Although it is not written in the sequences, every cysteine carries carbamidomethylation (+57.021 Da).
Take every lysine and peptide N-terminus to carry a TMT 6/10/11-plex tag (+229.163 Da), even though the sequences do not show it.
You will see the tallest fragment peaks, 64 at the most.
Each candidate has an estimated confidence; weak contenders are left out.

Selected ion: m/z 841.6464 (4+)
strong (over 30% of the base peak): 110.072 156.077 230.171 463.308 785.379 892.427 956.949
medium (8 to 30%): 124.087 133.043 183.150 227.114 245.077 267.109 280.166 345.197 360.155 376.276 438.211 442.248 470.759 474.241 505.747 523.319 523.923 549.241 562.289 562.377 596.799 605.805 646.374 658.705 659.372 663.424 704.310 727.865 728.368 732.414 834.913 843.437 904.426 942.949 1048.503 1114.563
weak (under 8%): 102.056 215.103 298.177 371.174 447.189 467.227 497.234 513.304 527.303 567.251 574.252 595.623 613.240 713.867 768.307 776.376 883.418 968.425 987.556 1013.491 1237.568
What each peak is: 102.056 [E immonium] | 110.072 [H immonium] | 133.043 [C(cam) immonium] | 156.077 [y1] | 215.103 [internal-DV] | 227.114 [y2] | 230.171 [cleaved tag] | 245.077 [internal-DE] | 267.109 [internal-HE] | 280.166 [internal-ISP-H2O] | 298.177 [internal-ISP] | 345.197 [b1] | 360.155 [internal-PFD] | 371.174 [internal-ICP] | 438.211 [y4-CH4SO] | 447.189 [internal-SPFD] | 467.227 [internal-HEIS] | 474.241 [b2] | 497.234 [b7-NH3²⁺] | 505.747 [b7²⁺] | 523.923 [b12³⁺] | 562.289 [b8²⁺] | 567.251 [y5-CH4SO] | 574.252 [internal-PFDVD] | 596.799 [b9-H2O²⁺] | 605.805 [b9²⁺] | 613.240 [y5-H2O] | 704.310 [y6-CH4SO] | 727.865 [b11²⁺] | 728.368 [b11²⁺ M+1] | 768.307 [y6] | 776.376 [b12-H2O²⁺] | 785.379 [b12²⁺] | 834.913 [b13²⁺] | 883.418 [b14-H2O²⁺] | 892.427 [b14²⁺] | 904.426 [y8-CH4SO] | 956.949 [b15²⁺] | 968.425 [y8] | 1013.491 [b16²⁺] | 1114.563 [y10-CH4SO]
Hits: {"DEGGRHEISPFDVDEICPISLHEM(ox)QAH": "98%"}
Modified residues: oxidation on M24
Monoisotopic mass: 3362.5499 Da
Precursor mass error: +2.0 ppm
Explained intensity: 71%
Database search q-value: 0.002
Source protein: AMP deaminase 1 (Ampd1, Q3V1D3)
Measured neutral mass: 3362.556 Da
Termini: one end was not made by the enzyme

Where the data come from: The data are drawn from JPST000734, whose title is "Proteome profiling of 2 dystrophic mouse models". Sample source (organism): Mus musculus. Cleavage enzyme: trypsin. Spectra were acquired by HCD fragmentation; the instrument was Q Exactive.